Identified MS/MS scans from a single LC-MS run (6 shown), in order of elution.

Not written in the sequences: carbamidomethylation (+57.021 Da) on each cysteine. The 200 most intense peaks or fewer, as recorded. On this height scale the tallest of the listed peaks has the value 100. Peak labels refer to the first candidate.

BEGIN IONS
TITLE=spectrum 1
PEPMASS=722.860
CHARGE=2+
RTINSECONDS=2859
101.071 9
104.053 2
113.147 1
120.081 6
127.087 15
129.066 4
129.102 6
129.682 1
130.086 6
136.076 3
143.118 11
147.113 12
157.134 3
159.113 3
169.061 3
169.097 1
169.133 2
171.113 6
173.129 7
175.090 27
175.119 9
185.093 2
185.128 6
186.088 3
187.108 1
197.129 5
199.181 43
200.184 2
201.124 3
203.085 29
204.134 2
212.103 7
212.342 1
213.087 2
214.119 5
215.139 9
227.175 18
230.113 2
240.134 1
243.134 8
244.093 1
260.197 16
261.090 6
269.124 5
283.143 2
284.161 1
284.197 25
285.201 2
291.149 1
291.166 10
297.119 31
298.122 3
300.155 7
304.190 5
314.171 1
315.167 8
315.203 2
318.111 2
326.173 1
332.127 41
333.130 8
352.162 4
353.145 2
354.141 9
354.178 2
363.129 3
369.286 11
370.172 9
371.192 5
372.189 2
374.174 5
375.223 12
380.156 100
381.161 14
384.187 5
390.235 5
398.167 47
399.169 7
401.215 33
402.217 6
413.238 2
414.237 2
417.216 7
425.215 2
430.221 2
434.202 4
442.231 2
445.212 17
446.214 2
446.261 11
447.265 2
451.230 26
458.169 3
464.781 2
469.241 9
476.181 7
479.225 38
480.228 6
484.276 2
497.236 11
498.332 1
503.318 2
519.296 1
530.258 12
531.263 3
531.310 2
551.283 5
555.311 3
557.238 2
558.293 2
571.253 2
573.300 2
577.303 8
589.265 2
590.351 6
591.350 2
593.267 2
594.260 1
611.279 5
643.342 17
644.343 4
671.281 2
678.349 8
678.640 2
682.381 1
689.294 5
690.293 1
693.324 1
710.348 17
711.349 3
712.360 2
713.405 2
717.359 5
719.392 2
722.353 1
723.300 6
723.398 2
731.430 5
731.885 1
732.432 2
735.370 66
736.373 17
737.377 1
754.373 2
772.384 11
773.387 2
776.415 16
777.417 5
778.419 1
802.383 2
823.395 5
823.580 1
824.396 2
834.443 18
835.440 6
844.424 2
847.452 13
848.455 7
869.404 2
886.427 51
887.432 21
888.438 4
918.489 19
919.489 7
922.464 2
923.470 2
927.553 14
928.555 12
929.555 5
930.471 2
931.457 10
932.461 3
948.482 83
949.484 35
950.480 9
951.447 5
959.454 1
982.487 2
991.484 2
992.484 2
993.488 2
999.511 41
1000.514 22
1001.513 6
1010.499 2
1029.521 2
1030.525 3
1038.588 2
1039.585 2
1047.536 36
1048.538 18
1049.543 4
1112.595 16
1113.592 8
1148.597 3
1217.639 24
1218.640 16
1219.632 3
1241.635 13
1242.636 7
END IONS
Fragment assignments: 104.05 [M immonium]; 175.09 [a2]; 175.12 [y1]; 203.09 [b2]; 332.13 [b3]; 333.13 [b3 isotope]; 374.17 [internal MEI]; 384.19 [y3-17]; 401.22 [y3]; 402.22 [y3 isotope]; 417.22 [a4]; 445.21 [b4]; 446.21 [b4 isotope]; 530.26 [y4]; 531.26 [y4 isotope]; 558.29 [b5]; 643.34 [y5]; 644.34 [y5 isotope]; 754.37 [y6-18]; 772.38 [y6]; 773.39 [y6 isotope]; 869.40 [y7-17]; 886.43 [y7]; 887.43 [y7 isotope]; 888.44 [y7 2nd isotope]; 982.49 [y8-17]; 999.51 [y8]; 1000.51 [y8 isotope]; 1001.51 [y8 2nd isotope]; 1112.60 [y9]; 1113.59 [y9 isotope]; 1241.64 [y10]; 1242.64 [y10 isotope]
Suggested sequence: AMEIINELEPER at M+1, 99%
Bond coverage: 9 of 11; Observed mass: 1443.705 Da (M+1 peak); Order not fixed by the main ion series: A1-M2, P10-E11

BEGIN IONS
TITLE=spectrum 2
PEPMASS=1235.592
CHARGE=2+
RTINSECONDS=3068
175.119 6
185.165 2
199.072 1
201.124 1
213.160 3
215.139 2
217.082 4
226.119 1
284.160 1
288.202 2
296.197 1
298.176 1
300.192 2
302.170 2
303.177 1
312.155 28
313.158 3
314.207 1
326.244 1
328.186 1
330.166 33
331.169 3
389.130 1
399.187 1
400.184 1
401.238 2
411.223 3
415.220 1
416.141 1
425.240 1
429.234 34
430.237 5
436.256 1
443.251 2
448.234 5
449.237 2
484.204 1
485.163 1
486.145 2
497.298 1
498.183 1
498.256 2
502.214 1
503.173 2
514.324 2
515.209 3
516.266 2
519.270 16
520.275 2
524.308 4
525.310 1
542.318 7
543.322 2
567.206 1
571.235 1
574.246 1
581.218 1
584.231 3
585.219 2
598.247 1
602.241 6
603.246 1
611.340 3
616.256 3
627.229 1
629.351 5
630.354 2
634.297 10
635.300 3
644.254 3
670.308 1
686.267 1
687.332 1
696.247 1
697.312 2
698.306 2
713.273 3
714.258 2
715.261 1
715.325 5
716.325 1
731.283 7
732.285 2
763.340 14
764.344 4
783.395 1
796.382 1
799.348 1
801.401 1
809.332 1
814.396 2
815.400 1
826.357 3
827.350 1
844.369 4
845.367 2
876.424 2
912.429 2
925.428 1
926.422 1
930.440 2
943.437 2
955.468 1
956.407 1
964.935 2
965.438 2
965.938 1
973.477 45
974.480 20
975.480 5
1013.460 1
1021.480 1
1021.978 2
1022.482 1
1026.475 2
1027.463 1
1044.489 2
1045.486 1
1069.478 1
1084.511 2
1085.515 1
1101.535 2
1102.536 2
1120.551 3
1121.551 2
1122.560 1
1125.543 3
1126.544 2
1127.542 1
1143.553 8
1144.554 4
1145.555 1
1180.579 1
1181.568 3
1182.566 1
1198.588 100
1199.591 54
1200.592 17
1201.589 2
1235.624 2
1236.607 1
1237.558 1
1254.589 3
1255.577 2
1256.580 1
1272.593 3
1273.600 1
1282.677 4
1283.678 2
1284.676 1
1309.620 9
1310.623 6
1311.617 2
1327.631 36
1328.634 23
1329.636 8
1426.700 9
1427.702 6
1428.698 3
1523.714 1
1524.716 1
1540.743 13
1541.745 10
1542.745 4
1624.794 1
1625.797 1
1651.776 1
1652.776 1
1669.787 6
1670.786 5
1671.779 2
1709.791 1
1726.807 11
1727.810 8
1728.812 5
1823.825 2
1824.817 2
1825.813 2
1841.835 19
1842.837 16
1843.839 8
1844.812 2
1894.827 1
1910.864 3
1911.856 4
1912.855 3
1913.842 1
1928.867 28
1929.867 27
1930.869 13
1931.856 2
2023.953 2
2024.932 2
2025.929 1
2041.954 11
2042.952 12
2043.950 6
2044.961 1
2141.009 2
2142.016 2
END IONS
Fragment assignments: 175.12 [y1]; 185.17 [internal IV-28]; 199.07 [b2-18]; 201.12 [internal LS]; 213.16 [internal IV]; 215.14 [internal TI]; 217.08 [b2]; 226.12 [internal PQ]; 288.20 [y2]; 296.20 [internal TIV-18]; 300.19 [internal VLS]; 302.17 [a3]; 303.18 [a3 isotope]; 312.16 [b3-18]; 313.16 [b3-18 isotope]; 314.21 [internal TIV]; 326.24 [internal IVL]; 330.17 [b3]; 331.17 [b3 isotope]; 389.13 [internal SN[Deamidated]GE]; 400.18 [internal GENV]; 401.24 [a4]; 411.22 [b4-18]; 415.22 [internal VLSN[Deamidated]]; 416.14 [internal N[Deamidated]GEN]; 429.23 [b4]; 430.24 [b4 isotope]; 436.26 [internal PQPI]; 448.23 [y3]; 449.24 [y3 isotope]; 514.32 [a5]; 519.27 [y4]; 520.28 [y4 isotope]; 524.31 [b5-18]; 525.31 [b5-18 isotope]; 542.32 [b5]; 543.32 [b5 isotope]; 611.34 [b6-18]; 629.35 [b6]; 630.35 [b6 isotope]; 634.30 [y5]; 635.30 [y5 isotope]; 763.34 [y6]; 764.34 [y6 isotope]; 783.40 [b8-18]; 801.40 [b8]; 876.42 [y7]; 912.43 [b9-18]; 930.44 [b9]; 955.47 [y8-18]; 964.94 [y17(2+)]; 965.44 [y17(2+) isotope]; 965.94 [y17(2+) 2nd isotope]; 973.48 [y8]; 974.48 [y8 isotope]; 975.48 [y8 2nd isotope]; 1021.48 [y18(2+)]; 1021.98 [y18(2+) isotope]; 1022.48 [y18(2+) 2nd isotope]; 1026.48 [b10-18]; 1027.46 [b10-17]; 1044.49 [b10]; 1045.49 [b10 isotope]; 1084.51 [y9-17]; 1085.52 [y9-17 isotope]; 1101.54 [y9]; 1102.54 [y9 isotope]; 1125.54 [b11-18]; 1126.54 [b11-18 isotope]; 1127.54 [b11-18 2nd isotope]; 1143.55 [b11]; 1144.55 [b11 isotope]; 1145.56 [b11 2nd isotope]; 1180.58 [y10-18]; 1181.57 [y10-17]; 1182.57 [y10-17 isotope]; 1198.59 [y10]; 1199.59 [y10 isotope]; 1200.59 [y10 2nd isotope]; 1201.59 [y10 3rd isotope]; 1254.59 [b12-18]; 1255.58 [b12-17]; 1256.58 [b12-17 isotope]; 1272.59 [b12]; 1273.60 [b12 isotope]; 1309.62 [y11-18]; 1310.62 [y11-18 isotope]; 1311.62 [y11-18 2nd isotope]; 1327.63 [y11]; 1328.63 [y11 isotope]; 1329.64 [y11 2nd isotope]; 1426.70 [y12]; 1427.70 [y12 isotope]; 1428.70 [y12 2nd isotope]; 1523.71 [y13-17]; 1524.72 [y13-17 isotope]; 1540.74 [y13]; 1541.75 [y13 isotope]; 1542.75 [y13 2nd isotope]; 1651.78 [y14-18]; 1652.78 [y14-18 isotope]; 1669.79 [y14]; 1670.79 [y14 isotope]; 1671.78 [y14 2nd isotope]; 1709.79 [y15-17]; 1726.81 [y15]; 1727.81 [y15 isotope]; 1728.81 [y15 2nd isotope]; 1823.83 [y16-18]; 1824.82 [y16-17]; 1825.81 [y16-17 isotope]; 1841.84 [y16]; 1842.84 [y16 isotope]; 1843.84 [y16 2nd isotope]; 1910.86 [y17-18]; 1911.86 [y17-18 isotope]; 1912.86 [y17-18 2nd isotope]; 1928.87 [y17]; 1929.87 [y17 isotope]; 1930.87 [y17 2nd isotope]; 2023.95 [y18-18]; 2024.93 [y18-17]; 2025.93 [y18-17 isotope]; 2041.95 [y18]; 2042.95 [y18 isotope]; 2043.95 [y18 2nd isotope]; 2044.96 [y18 3rd isotope]; 2141.01 [y19]; 2142.02 [y19 isotope]
Suggested sequence: DTIVLSN[Deamidated]GENVEPQPIEDACLR, 99%
Bond coverage: 20 of 21; Observed mass: 2469.169 Da; Order not fixed by the main ion series: D1-T2

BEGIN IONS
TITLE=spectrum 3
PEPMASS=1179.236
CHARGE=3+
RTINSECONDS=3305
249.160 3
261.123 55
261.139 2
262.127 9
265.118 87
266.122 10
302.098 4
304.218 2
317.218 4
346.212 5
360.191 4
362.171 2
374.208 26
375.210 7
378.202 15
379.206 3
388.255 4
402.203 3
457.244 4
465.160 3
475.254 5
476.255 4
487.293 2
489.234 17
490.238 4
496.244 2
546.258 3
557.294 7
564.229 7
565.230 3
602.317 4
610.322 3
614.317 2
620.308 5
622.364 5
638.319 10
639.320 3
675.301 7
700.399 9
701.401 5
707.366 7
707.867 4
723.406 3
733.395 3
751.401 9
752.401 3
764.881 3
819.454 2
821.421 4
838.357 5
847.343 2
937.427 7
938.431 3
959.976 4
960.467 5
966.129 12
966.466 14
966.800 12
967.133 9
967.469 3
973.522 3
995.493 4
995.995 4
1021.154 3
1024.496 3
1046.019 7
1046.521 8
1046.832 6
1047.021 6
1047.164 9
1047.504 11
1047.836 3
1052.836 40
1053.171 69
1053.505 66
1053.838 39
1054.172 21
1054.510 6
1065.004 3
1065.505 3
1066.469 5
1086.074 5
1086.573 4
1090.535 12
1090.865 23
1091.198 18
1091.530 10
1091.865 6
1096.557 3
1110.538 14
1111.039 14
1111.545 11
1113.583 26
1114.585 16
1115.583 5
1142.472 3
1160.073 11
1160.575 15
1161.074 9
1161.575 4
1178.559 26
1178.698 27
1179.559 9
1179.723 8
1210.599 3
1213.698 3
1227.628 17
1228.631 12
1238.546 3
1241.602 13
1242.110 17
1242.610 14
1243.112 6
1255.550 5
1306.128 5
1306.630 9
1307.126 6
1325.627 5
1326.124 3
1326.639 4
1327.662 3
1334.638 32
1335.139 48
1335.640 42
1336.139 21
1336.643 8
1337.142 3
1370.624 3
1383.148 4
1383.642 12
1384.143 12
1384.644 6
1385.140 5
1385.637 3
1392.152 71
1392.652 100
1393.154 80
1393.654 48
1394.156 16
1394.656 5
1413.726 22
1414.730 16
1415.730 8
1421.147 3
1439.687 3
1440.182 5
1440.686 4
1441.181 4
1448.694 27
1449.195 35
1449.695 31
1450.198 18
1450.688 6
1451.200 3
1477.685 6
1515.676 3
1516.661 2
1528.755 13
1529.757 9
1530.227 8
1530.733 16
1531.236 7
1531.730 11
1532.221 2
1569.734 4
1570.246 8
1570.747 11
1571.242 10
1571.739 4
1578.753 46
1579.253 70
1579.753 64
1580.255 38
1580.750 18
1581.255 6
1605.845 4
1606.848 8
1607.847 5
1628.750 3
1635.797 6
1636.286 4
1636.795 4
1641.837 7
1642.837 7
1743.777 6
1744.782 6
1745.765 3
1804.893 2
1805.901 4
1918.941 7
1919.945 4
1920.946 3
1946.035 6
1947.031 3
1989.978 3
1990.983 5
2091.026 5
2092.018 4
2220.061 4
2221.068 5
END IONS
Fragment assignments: 261.12 [internal PY]; 262.13 [internal PY isotope]; 265.12 [b2]; 266.12 [b2 isotope]; 302.10 [internal N[Deamidated]GE]; 317.22 [y3]; 360.19 [b3-18]; 374.21 [internal YLP]; 375.21 [internal YLP isotope]; 378.20 [b3]; 379.21 [b3 isotope]; 388.26 [y4]; 457.24 [b4-18]; 465.16 [internal N[Deamidated]GEY]; 475.25 [b4]; 487.29 [internal LPYI]; 489.23 [internal PYIN[Deamidated]]; 490.24 [internal PYIN[Deamidated] isotope]; 546.26 [internal PYIN[Deamidated]G]; 557.29 [y10(2+)]; 610.32 [a5]; 614.32 [y11(2+)]; 620.31 [b5-18]; 638.32 [b5]; 639.32 [b5 isotope]; 675.30 [internal PYIN[Deamidated]GE]; 700.40 [y7]; 701.40 [y7 isotope]; 707.37 [y13(2+)]; 707.87 [y13(2+) isotope]; 723.41 [a6]; 733.40 [b6-18]; 751.40 [b6]; 752.40 [b6 isotope]; 764.88 [y14(2+)]; 821.42 [y15(2+)]; 959.98 [y17(2+)]; 995.49 [y18(2+)]; 996.00 [y18(2+) isotope]; 1046.02 [y19(2+)]; 1046.52 [y19(2+) isotope]; 1047.02 [y19(2+) 2nd isotope]; 1052.84 [y28(3+)]; 1053.17 [y28(3+) isotope]; 1053.51 [y28(3+) 2nd isotope]; 1053.84 [y28(3+) 3rd isotope]; 1090.54 [y29(3+)]; 1090.87 [y29(3+) isotope]; 1091.20 [y29(3+) 2nd isotope]; 1091.53 [y29(3+) 3rd isotope]; 1096.56 [y10-17]; 1110.54 [y20(2+)]; 1111.04 [y20(2+) isotope]; 1111.55 [y20(2+) 2nd isotope]; 1113.58 [y10]; 1114.59 [y10 isotope]; 1115.58 [y10 2nd isotope]; 1160.07 [y21(2+)]; 1160.58 [y21(2+) isotope]; 1161.07 [y21(2+) 2nd isotope]; 1161.58 [y21(2+) 3rd isotope]; 1210.60 [y11-17]; 1227.63 [y11]; 1228.63 [y11 isotope]; 1241.60 [y22(2+)]; 1242.11 [y22(2+) isotope]; 1242.61 [y22(2+) 2nd isotope]; 1243.11 [y22(2+) 3rd isotope]; 1306.13 [y23(2+)]; 1306.63 [y23(2+) isotope]; 1307.13 [y23(2+) 2nd isotope]; 1325.63 [y24-18(2+)]; 1326.12 [y24-18(2+) isotope]; 1334.64 [y24(2+)]; 1335.14 [y24(2+) isotope]; 1335.64 [y24(2+) 2nd isotope]; 1336.14 [y24(2+) 3rd isotope]; 1383.15 [y25-18(2+)]; 1383.64 [y25-17(2+)]; 1384.14 [y25-17(2+) isotope]; 1384.64 [y25-17(2+) 2nd isotope]; 1385.14 [y25-17(2+) 3rd isotope]; 1392.15 [y25(2+)]; 1392.65 [y25(2+) isotope]; 1393.15 [y25(2+) 2nd isotope]; 1393.65 [y25(2+) 3rd isotope]; 1413.73 [y13]; 1414.73 [y13 isotope]; 1415.73 [y13 2nd isotope]; 1439.69 [y26-18(2+)]; 1440.18 [y26-18(2+) isotope]; 1440.69 [y26-18(2+) 2nd isotope]; 1441.18 [y26-18(2+) 3rd isotope]; 1448.69 [y26(2+)]; 1449.20 [y26(2+) isotope]; 1449.70 [y26(2+) 2nd isotope]; 1450.20 [y26(2+) 3rd isotope]; 1528.76 [y14]; 1529.76 [y14 isotope]; 1530.23 [y27(2+)]; 1530.73 [y27(2+) isotope]; 1531.24 [y27(2+) 2nd isotope]; 1531.73 [y27(2+) 3rd isotope]; 1569.73 [y28-18(2+)]; 1570.25 [y28-18(2+) isotope]; 1570.75 [y28-18(2+) 2nd isotope]; 1571.24 [y28-18(2+) 3rd isotope]; 1578.75 [y28(2+)]; 1579.25 [y28(2+) isotope]; 1579.75 [y28(2+) 2nd isotope]; 1580.26 [y28(2+) 3rd isotope]; 1641.84 [y15]; 1642.84 [y15 isotope]; 1804.89 [y16]; 1805.90 [y16 isotope]; 1918.94 [y17]; 1919.95 [y17 isotope]; 1920.95 [y17 2nd isotope]; 1989.98 [y18]; 1990.98 [y18 isotope]; 2091.03 [y19]; 2092.02 [y19 isotope]; 2220.06 [y20]; 2221.07 [y20 isotope]
Suggested sequence: TYLPYIN[Deamidated]GEYVETANYIDSVNPCRPSQAIGK at M+2, 90%
Bond coverage: 22 of 30; Observed mass: 3534.686 Da (M+2 peak); Order not fixed by the main ion series: T1-Y2, S19-V20, P22-R24, P25-Q27, I29-K31

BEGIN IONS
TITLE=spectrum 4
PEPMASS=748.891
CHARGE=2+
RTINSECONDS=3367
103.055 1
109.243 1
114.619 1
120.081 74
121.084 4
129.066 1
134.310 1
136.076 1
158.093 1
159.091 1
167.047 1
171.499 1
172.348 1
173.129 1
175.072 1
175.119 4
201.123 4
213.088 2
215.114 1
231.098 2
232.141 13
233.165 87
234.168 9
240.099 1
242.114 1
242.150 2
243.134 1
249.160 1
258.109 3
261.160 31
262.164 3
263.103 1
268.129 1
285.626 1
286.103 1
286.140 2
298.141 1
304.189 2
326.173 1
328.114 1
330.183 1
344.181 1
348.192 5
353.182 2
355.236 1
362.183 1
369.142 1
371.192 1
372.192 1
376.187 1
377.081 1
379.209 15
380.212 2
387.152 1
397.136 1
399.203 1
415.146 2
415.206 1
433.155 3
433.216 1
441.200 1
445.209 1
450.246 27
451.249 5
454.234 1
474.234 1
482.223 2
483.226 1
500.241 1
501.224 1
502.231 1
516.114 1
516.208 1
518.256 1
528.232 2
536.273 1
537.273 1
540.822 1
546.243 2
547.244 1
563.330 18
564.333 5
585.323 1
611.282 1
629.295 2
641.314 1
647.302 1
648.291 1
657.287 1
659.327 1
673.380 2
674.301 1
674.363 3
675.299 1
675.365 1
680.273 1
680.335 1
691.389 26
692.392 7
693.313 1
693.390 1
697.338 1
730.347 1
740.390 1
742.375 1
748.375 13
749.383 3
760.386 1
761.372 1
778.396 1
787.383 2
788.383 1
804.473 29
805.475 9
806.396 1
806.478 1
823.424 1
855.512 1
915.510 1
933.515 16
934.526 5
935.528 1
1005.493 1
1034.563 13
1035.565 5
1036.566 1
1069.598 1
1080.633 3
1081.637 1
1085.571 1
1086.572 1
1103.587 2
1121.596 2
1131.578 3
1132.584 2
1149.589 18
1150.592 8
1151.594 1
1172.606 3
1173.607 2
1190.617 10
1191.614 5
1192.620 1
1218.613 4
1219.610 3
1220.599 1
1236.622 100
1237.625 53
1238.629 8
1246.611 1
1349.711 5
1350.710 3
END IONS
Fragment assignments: 120.08 [F immonium]; 121.08 [F immonium isotope]; 158.09 [y1-17]; 173.13 [internal LS-28]; 175.12 [y1]; 201.12 [internal LS]; 213.09 [internal TE-18]; 215.11 [y2-17]; 231.10 [internal TE]; 232.14 [y2]; 233.17 [a2]; 234.17 [a2 isotope]; 242.15 [internal LQ]; 243.13 [internal EL]; 261.16 [b2]; 262.16 [b2 isotope]; 326.17 [internal TEL-18]; 330.18 [b3-18]; 344.18 [internal TEL]; 348.19 [b3]; 353.18 [internal ELQ-18]; 355.24 [internal LQI]; 362.18 [y3-17]; 371.19 [internal ELQ]; 379.21 [y3]; 380.21 [y3 isotope]; 433.16 [internal SS[Formyl]TE]; 433.22 [y4-17]; 445.21 [b4-18]; 450.25 [y4]; 451.25 [y4 isotope]; 563.33 [y5]; 564.33 [y5 isotope]; 674.36 [y6-17]; 675.30 [b6-18]; 675.37 [y6-17 isotope]; 691.39 [y6]; 692.39 [y6 isotope]; 693.31 [b6]; 693.39 [y6 2nd isotope]; 778.40 [a7]; 804.47 [y7]; 805.48 [y7 isotope]; 806.40 [b7]; 806.48 [y7 2nd isotope]; 915.51 [y8-18]; 933.52 [y8]; 934.53 [y8 isotope]; 935.53 [y8 2nd isotope]; 1034.56 [y9]; 1035.57 [y9 isotope]; 1036.57 [y9 2nd isotope]; 1131.58 [y10-18]; 1132.58 [y10-18 isotope]; 1149.59 [y10]; 1150.59 [y10 isotope]; 1151.59 [y10 2nd isotope]; 1218.61 [y11-18]; 1219.61 [y11-18 isotope]; 1236.62 [y11]; 1237.63 [y11 isotope]; 1238.63 [y11 2nd isotope]; 1349.71 [y12]; 1350.71 [y12 isotope]
Suggested sequence: FLSS[Formyl]TELQIAFGR, 90%
Bond coverage: 12 of 12; Observed mass: 1495.767 Da; Order not fixed by the main ion series: none

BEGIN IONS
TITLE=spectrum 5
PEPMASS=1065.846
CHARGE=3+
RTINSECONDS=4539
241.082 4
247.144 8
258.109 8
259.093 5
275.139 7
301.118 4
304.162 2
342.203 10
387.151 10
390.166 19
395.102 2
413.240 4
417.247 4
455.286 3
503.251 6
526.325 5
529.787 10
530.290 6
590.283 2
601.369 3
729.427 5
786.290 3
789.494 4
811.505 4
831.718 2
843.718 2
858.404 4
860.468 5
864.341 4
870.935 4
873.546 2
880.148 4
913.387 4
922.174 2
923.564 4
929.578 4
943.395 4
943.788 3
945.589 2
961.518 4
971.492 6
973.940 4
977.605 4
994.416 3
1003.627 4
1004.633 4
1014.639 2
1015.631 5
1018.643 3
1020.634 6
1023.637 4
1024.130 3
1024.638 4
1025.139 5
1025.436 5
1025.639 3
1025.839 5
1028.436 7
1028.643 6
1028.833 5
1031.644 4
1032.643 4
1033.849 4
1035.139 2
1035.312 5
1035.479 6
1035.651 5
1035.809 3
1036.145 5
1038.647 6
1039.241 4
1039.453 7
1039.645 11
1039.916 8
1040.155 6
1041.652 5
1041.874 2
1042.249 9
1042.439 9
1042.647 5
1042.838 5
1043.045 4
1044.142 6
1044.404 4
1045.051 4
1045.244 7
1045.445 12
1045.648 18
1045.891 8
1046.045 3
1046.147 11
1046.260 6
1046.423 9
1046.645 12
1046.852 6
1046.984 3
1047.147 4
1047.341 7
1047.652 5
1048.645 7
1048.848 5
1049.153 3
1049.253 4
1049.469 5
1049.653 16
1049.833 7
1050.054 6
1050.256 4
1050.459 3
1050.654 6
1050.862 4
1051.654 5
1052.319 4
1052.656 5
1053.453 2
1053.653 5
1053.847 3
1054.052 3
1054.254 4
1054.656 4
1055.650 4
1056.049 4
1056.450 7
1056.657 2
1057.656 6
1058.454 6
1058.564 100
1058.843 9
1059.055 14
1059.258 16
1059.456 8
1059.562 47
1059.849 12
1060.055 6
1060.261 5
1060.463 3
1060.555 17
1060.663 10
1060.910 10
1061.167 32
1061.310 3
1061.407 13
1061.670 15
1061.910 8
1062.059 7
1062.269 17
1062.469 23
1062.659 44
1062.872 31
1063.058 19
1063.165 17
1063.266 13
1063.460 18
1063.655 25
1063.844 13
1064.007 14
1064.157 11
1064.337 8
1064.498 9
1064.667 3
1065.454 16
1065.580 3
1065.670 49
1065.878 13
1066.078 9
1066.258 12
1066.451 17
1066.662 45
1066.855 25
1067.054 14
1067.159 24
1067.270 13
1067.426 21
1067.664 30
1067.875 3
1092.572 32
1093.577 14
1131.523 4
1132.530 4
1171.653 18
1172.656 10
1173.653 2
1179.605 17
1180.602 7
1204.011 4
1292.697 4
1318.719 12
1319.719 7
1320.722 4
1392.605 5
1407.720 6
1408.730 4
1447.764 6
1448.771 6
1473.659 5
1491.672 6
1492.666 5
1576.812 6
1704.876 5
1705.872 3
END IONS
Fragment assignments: 304.16 [y2]; 342.20 [b3]; 387.15 [internal QEE]; 413.24 [internal VELA]; 417.25 [y3]; 455.29 [b4]; 526.33 [b5]; 529.79 [y9(2+)]; 530.29 [y9(2+) isotope]; 601.37 [y5]; 729.43 [y6]; 858.40 [b8]; 860.47 [y7]; 961.52 [y8]; 971.49 [b9]; 1058.56 [y9]; 1059.85 [parent-18(3+)]; 1131.52 [b10]; 1132.53 [b10 isotope]; 1171.65 [y10]; 1172.66 [y10 isotope]; 1173.65 [y10 2nd isotope]; 1318.72 [y11]; 1319.72 [y11 isotope]; 1320.72 [y11 2nd isotope]; 1392.61 [b12]; 1447.76 [y12]; 1448.77 [y12 isotope]; 1473.66 [b13-18]; 1491.67 [b13]; 1492.67 [b13 isotope]; 1576.81 [y13]; 1704.88 [y14]; 1705.87 [y14 isotope]
Suggested sequence: IVELAN[Deamidated]GCLCCTVQEEFLPTMQALLER, 95%
Bond coverage: 19 of 26; Observed mass: 3194.516 Da; Order not fixed by the main ion series: I1-E3, N6-C8, C11-T12, A23-L24, E26-R27

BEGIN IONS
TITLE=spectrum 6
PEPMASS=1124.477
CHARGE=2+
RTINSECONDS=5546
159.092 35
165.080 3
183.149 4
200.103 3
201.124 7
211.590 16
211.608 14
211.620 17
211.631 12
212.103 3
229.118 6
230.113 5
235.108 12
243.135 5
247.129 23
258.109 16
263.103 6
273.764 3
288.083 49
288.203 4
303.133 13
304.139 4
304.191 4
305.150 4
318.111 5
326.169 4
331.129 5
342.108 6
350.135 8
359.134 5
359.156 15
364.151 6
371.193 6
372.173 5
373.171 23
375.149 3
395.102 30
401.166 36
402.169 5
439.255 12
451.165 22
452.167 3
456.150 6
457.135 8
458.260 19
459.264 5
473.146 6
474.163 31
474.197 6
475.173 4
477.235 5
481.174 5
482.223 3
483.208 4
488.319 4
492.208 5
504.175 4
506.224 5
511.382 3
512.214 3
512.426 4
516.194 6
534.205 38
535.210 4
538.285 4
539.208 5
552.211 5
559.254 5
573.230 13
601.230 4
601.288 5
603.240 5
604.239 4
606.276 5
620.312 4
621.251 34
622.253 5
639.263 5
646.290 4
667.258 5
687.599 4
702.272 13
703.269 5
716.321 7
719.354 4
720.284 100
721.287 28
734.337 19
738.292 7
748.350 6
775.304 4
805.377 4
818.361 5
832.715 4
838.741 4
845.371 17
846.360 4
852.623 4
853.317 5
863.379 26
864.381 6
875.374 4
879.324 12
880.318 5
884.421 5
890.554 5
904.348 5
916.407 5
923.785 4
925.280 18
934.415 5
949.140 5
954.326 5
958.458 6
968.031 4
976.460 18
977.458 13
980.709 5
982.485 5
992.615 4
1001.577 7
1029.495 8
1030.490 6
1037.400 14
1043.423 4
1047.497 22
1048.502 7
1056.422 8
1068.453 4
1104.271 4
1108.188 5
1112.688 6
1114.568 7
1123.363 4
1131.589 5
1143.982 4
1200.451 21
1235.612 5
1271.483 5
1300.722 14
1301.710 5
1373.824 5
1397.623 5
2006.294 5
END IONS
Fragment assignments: 159.09 [W immonium]; 212.10 [internal TQ-18]; 229.12 [y2-18]; 230.11 [internal TQ]; 235.11 [a2]; 243.14 [internal EL]; 247.13 [y2]; 258.11 [internal QE]; 263.10 [b2]; 288.08 [internal N[Deamidated]GD]; 318.11 [internal EGM]; 350.14 [internal YEG]; 359.13 [internal WN[Deamidated]G]; 359.16 [internal TQE]; 364.15 [b3]; 371.19 [internal QEL]; 375.15 [internal GMW]; 401.17 [y4-18]; 402.17 [y4-18 isotope]; 474.16 [internal WN[Deamidated]GD]; 474.20 [b4-18]; 477.24 [internal ELAY]; 481.17 [internal YEGM]; 492.21 [b4]; 506.22 [internal FTQE]; 516.19 [y5-18]; 534.21 [y5]; 535.21 [y5 isotope]; 603.24 [b5-18]; 604.24 [b5-18 isotope]; 621.25 [b5]; 622.25 [b5 isotope]; 702.27 [y6-18]; 703.27 [y6-18 isotope]; 716.32 [b6-18]; 720.28 [y6]; 721.29 [y6 isotope]; 734.34 [b6]; 845.37 [b7-18]; 846.36 [b7-17]; 863.38 [b7]; 864.38 [b7 isotope]; 958.46 [b8-18]; 976.46 [b8]; 977.46 [b8 isotope]; 1029.50 [b9-18]; 1030.49 [b9-18 isotope]; 1047.50 [b9]; 1048.50 [b9 isotope]; 1200.45 [y10]; 1271.48 [y11]
Suggested sequence: DFTQELELAYEGMWN[Deamidated]GDLD at M+1, 90%
Bond coverage: 11 of 18; Observed mass: 2246.939 Da (M+1 peak); Order not fixed by the main ion series: D1-F2, Y10-M13, N15-D17, L18-D19

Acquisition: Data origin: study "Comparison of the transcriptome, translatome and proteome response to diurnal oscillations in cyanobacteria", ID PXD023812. Organism: Synechocystis sp. PCC 6803 substr. GT-I. Sample conditions: strain: PCC 6803 substrain GT-I; material: cells; medium: BG-11; setting: turbidostat photobioreactor, artificial day-night light regime, 7% CO2. Protein digestion was performed with trypsin. The measurements used Q Exactive HF as the mass spectrometer and HCD for fragmentation.